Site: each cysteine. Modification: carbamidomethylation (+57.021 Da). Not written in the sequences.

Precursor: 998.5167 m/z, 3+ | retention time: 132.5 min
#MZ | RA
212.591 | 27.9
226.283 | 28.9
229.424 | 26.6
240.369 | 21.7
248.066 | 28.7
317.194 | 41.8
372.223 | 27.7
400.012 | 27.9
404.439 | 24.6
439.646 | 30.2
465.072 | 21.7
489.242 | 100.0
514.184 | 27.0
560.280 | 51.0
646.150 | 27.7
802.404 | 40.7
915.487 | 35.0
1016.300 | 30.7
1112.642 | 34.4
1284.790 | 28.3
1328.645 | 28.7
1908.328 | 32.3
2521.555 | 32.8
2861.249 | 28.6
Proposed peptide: IASGAPVYQAAVMEYLTAEILELAGN(deam)AAR (about even, 60%)
Peak identities:
ion	m/z
y3	317.194
y5	489.242
y6	560.280
y8	802.404
y9	915.487

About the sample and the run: The protease here was trypsin. Data were collected on Q Exactive.